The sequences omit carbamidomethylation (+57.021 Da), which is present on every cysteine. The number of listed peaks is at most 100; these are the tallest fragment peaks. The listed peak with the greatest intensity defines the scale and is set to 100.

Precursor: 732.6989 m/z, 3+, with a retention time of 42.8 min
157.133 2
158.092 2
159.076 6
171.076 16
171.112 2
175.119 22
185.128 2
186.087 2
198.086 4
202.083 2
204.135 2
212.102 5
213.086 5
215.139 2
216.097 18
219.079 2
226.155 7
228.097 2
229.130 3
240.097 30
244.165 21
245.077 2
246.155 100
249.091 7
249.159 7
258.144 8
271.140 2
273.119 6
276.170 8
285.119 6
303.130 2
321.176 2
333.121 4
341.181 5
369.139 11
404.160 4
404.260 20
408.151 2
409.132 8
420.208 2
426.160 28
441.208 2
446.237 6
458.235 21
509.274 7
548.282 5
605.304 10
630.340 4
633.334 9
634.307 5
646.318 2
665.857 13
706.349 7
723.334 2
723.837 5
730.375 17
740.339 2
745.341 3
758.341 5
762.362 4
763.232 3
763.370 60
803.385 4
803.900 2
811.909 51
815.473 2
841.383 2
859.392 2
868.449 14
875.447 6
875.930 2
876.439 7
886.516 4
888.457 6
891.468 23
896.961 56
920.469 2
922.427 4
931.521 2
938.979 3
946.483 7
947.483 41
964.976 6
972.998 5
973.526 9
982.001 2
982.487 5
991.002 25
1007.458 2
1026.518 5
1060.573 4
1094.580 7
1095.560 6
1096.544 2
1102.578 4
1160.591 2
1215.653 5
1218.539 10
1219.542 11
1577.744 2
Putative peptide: SGASTGIYEALELRDNDKTR
ID confidence: secure, 99%
Modifications: none | Mass error: -3.2 ppm | Explained intensity: 35% | Bonds covered: 13 of 19 | Protein: Alpha-enolase (ENO1, P06733) | Taxon: Homo sapiens
Peak assignments: 175.119: y1 | 404.260: y3 | 633.334: y5 | 509.274: y8²⁺ | 630.340: y10²⁺ | 665.857: y11²⁺ | 730.375: y12²⁺ | 811.909: y13²⁺ | 868.449: y14²⁺ | 896.961: y15²⁺ | 947.483: y16²⁺ | 991.002: y17²⁺ | 1026.518: y18²⁺ | 216.097: b3 | 303.130: b4 | 158.092: y1-NH3 | 938.979: y16-NH3²⁺ | 982.001: y17-H2O²⁺ | 982.487: y17-NH3²⁺ | 198.086: b3-H2O | 285.119: b4-H2O

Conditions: Organism of origin: Homo sapiens. Sample details: clinical group: rheumatoid arthritis; material: CD4+ T cells; method: LC-MS/MS Q Exactive. The data were collected using HCD fragmentation.